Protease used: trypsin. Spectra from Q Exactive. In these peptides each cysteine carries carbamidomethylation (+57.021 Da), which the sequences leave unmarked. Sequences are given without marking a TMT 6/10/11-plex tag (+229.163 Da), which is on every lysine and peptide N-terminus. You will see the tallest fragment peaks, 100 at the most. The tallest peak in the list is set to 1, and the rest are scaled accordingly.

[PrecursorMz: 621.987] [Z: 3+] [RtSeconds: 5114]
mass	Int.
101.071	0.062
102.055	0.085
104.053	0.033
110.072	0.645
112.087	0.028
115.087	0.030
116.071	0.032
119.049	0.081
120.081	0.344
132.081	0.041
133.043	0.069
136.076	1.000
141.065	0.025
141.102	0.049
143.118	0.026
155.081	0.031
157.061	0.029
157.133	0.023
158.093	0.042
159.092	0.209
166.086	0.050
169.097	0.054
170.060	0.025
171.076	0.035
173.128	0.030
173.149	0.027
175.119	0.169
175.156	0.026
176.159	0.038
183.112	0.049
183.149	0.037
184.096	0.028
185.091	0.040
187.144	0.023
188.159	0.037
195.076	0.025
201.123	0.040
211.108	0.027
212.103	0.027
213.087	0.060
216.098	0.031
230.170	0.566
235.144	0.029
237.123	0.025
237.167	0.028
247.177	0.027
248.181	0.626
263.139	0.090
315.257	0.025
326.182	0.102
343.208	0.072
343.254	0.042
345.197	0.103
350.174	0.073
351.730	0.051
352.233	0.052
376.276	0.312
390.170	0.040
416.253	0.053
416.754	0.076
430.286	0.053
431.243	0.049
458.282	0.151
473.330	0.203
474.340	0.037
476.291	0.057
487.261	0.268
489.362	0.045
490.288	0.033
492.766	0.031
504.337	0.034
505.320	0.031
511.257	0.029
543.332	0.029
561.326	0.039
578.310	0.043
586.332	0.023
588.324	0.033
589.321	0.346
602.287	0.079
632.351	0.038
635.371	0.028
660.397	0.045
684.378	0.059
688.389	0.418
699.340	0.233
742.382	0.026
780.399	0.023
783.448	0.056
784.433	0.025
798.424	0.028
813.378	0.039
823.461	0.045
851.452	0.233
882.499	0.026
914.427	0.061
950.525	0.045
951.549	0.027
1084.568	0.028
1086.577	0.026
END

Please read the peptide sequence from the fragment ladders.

The neutral mass of the precursor (m/z 621.987, 3+) is 1862.939 Da.

y ladder from the C-terminus, baseline water + proton = 19.018:
y1 175.119: +156.101 = R
y3 343.208: +168.089 = maybe A + P; order not shown
y5 487.261: +144.053 = maybe G + S; order not shown
y6 602.287: +115.026 = D
y7 699.340: +97.053 = P
y8 813.378: +114.038 = N
y9 914.427: +101.049 = T
MH+ minus the last y ion: 949.52 = residues not identified by this step

Take a proton (1.007) as the start and read the b series from the N-terminus:
b1 345.197: +344.190 = D with the terminal +229.16
b2 458.282: +113.085 = L/I
b3 589.321: +131.039 = M
b4 688.389: +99.068 = V
b5 851.452: +163.063 = Y
b6 950.525: +99.073 = V

Combined: DLMVYVTNPD<144.053><168.089>R. These steps give only the mass of each gap. Leu and Ile weigh the same, so both are written L.

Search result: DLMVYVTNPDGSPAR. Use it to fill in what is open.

The gap of 144.053 is GS, calculated 144.053.
The gap of 168.089 is PA, calculated 168.090.
The whole peptide comes to 1862.940 Da, against 1862.939 measured.

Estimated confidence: 99%
Peak assignments: 104.053 = immonium M, 112.087 = immonium R-NH3, 136.076 = immonium Y, 158.093 = y1-NH3, 175.119 = y1, 230.170 = intact tag, 326.182 = y3-NH3, 343.208 = y3, 345.197 = b1, 350.174 = y7²⁺, 430.286 = a2, 458.282 = b2, 487.261 = y5, 561.326 = a3, 589.321 = b3, 602.287 = y6, 660.397 = a4, 688.389 = b4, 699.340 = y7, 813.378 = y8, 823.461 = a5, 851.452 = b5, 914.427 = y9, 950.525 = b6